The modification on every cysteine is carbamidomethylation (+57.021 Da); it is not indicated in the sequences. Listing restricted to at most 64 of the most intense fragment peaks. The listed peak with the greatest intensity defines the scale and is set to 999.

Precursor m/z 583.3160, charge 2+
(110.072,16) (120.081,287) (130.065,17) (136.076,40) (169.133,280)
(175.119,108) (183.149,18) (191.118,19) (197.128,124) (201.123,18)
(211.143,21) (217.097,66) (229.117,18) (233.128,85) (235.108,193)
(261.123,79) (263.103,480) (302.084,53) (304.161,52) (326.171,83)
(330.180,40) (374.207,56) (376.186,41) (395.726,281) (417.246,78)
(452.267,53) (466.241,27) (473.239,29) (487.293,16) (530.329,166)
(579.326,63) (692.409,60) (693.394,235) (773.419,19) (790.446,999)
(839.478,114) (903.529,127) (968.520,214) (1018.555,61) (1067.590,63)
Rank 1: FDLPYLIER
Probability: 99%
PTMs: none | Elemental formula: C56H84N12O15 | Explained intensity: 76% | Bonds covered: 8 of 8 | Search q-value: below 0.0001 | Precursor neutral mass: 1164.617 Da | Order not fixed by the main ion series: none
Fragment assignments: 175.12 is y1, 304.16 is y2, 417.25 is y3, 530.33 is y4, 693.39 is y5, 790.45 is y6, 395.73 is y6²⁺, 903.53 is y7, 452.27 is y7²⁺, 1018.56 is y8, 263.10 is b2, 376.19 is b3, 473.24 is b4, 773.42 is y6-NH3, 235.11 is a2, 183.15 is LP-CO internal, 201.12 is DL-CO internal, 211.14 is LP internal, 229.12 is DL internal, 233.13 is PY-CO internal, 261.12 is PY internal, 326.17 is DLP internal, 374.21 is LPY internal, 487.29 is LPYL internal, 120.08 is imm F, 136.08 is imm Y

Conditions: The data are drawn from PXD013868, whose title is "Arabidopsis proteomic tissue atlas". This one is from Arabidopsis thaliana. The digestion used trypsin. Instrument used: Q Exactive HF. Fragmentation used: HCD.